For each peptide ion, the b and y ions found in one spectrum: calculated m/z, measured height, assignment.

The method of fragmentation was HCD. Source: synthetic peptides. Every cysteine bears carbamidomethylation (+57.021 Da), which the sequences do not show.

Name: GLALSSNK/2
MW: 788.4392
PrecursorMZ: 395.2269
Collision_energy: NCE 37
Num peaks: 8
147.1128 31 y(1)
171.1128 100 b(2)
242.1499 27 b(3)
261.1557 42 y(2)
348.1878 36 y(3)
435.2198 74 y(4)
548.3038 24 y(5)
619.3409 41 y(6)

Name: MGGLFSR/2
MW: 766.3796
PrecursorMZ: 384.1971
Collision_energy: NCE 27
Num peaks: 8
175.1190 4 y(1)
189.0692 8 b(2)
246.0907 8 b(3)
262.1510 4 y(2)
409.2194 17 y(3)
522.3035 5 y(4)
579.3250 25 y(5)
636.3464 100 y(6)

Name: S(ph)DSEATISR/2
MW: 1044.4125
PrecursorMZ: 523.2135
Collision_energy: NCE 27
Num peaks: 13
175.1190 20 y(1)
262.1510 29 y(2)
283.0326 11 b(2)
370.0646 8 b(3)
375.2350 26 y(3)
382.2009 3 y(7)^2
476.2827 68 y(4)
499.1072 3 b(4)
547.3198 100 y(5)
570.1443 2 b(5)
676.3624 42 y(6)
763.3945 22 y(7)
878.4214 1 y(8)

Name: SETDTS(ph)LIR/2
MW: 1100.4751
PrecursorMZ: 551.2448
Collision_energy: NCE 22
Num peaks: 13
175.1190 14 y(1)
217.0819 73 b(2)
288.2030 5 y(2)
318.1296 12 b(3)
401.2871 3 y(3)
433.1565 6 b(4)
443.2075 28 y(7)^2
507.7288 3 y(8)^2
534.2042 2 b(5)
568.2855 6 y(4)
669.3331 10 y(5)
784.3600 24 y(6)
885.4077 100 y(7)

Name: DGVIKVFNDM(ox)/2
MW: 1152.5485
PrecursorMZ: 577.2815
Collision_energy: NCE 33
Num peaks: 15
166.0532 71 y(1)
173.0557 26 b(2)
272.1241 100 b(3)
281.0802 58 y(2)
385.2082 22 b(4)
395.1231 25 y(3)
542.1915 19 y(4)
612.3715 39 b(6)
641.2599 14 y(5)
759.4399 15 b(7)
769.3549 48 y(6)
873.4828 10 b(8)
882.4390 64 y(7)
981.5074 6 y(8)
988.5098 16 b(9)

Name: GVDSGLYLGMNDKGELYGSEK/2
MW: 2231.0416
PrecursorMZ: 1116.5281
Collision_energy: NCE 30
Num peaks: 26
147.1128 9 y(1)
276.1554 5 y(2)
363.1874 11 y(3)
416.1776 8 b(5)
420.2089 35 y(4)
529.2617 26 b(6)
583.2722 29 y(5)
692.3250 29 b(7)
696.3563 18 y(6)
770.8692 9 y(14)^2
805.4091 11 b(8)
852.4009 39 y(15)^2
882.4203 22 y(8)
908.9429 13 y(16)^2
937.4537 13 y(17)^2
980.9697 50 y(18)^2
1010.5153 19 y(9)
1038.4832 28 y(19)^2
1107.5139 63 b(11)
1125.5422 8 y(10)
1239.5852 17 y(11)
1370.6256 13 y(12)
1427.6471 100 y(13)
1540.7312 51 y(14)
1649.7839 7 b(16)
1703.7946 33 y(15)

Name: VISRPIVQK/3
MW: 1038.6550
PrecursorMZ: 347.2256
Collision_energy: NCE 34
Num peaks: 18
147.1128 71 y(1)
213.1598 7 b(2)
244.1656 6 y(4)^2
275.1714 16 y(2)
277.1765 4 b(5)^2
292.6920 2 y(5)^2
333.7185 3 b(6)^2
370.7425 2 y(6)^2
374.2398 13 y(3)
414.2585 46 y(7)^2
456.2929 4 b(4)
470.8005 29 y(8)^2
487.3239 2 y(4)
553.3456 100 b(5)
584.3766 18 y(5)
666.4297 77 b(6)
740.4777 2 y(6)
827.5098 15 y(7)

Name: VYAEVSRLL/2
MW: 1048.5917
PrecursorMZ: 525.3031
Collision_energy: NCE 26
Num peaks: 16
132.1019 1 y(1)
245.1860 2 y(2)
263.1390 34 b(2)
334.1761 9 b(3)
394.2372 1 y(7)^2
401.2871 2 y(3)
403.2138 3 b(7)^2
463.2187 6 b(4)
475.7689 5 y(8)^2
488.3191 16 y(4)
587.3875 21 y(5)
716.4301 27 y(6)
787.4672 100 y(7)
805.4203 3 b(7)
918.5043 2 b(8)
950.5306 12 y(8)

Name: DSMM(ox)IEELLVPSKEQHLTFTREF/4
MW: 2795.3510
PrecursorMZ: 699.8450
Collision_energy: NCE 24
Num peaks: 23
166.0863 20 y(1)
203.0663 14 b(2)
334.1067 5 b(3)
481.1421 12 b(4)
540.6107 29 y(13)^3
573.6335 7 y(14)^3
589.8013 3 y(9)^2
594.2262 3 b(5)
628.6341 7 b(16)^3
649.0229 3 y(16)^3
692.0371 3 y(17)^3
735.0513 27 y(18)^3
772.7460 39 y(19)^3
800.3937 14 y(6)
810.4125 100 y(13)^2
821.7578 53 y(20)^3
859.9467 14 y(14)^2
865.4379 29 y(21)^3
913.4778 5 y(7)
916.4887 10 y(15)^2
965.3954 5 b(8)
973.0307 3 y(16)^2
1078.4795 5 b(9)

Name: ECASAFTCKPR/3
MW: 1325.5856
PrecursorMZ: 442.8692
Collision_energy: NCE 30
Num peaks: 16
175.1190 10 y(1)
272.1717 37 y(2)
280.6523 7 y(4)^2
290.0805 6 b(2)
331.1761 31 y(5)^2
400.2667 20 y(3)
404.7104 65 y(6)^2
440.2289 55 y(7)^2
483.7449 100 y(8)^2
519.2635 85 y(9)^2
560.2973 56 y(4)
599.2788 6 y(10)^2
661.3450 96 y(5)
808.4134 54 y(6)
879.4506 20 y(7)
966.4825 9 y(8)

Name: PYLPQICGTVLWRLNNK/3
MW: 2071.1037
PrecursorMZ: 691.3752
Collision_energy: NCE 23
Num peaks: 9
261.1234 43 b(2)
374.2074 39 b(3)
680.8613 3 y(11)^2
712.4028 1 b(6)
737.4034 2 y(12)^2
801.4327 2 y(13)^2
849.9590 100 y(14)^2
906.5011 23 y(15)^2
988.0327 5 y(16)^2

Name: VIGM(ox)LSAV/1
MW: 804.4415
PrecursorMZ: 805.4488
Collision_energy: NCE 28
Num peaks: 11
213.1598 21 b(2)
270.1812 11 b(3)
276.1554 6 y(3)
389.2395 11 y(4)
417.2166 93 b(4)
530.3007 82 b(5)
536.2748 10 y(5)
593.2963 52 y(6)
617.3327 37 b(6)
688.3698 100 b(7)
706.3804 14 y(7)

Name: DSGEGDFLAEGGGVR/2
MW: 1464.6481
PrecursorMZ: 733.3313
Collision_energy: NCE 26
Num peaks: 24
175.1190 8 y(1)
203.0663 11 b(2)
260.0877 9 b(3)
274.1874 2 y(2)
331.2088 4 y(3)
388.2303 8 y(4)
389.1303 21 b(4)
445.2518 49 y(5)
446.1518 9 b(5)
561.1787 13 b(6)
574.2944 45 y(6)
603.7911 2 y(12)^2
632.3018 12 y(13)^2
645.3315 100 y(7)
675.8179 2 y(14)^2
708.2471 14 b(7)
758.4155 51 y(8)
821.3312 11 b(8)
892.3683 4 b(9)
905.4839 32 y(9)
1020.5109 15 y(10)
1077.5323 48 y(11)
1206.5750 4 y(12)
1263.5964 5 y(13)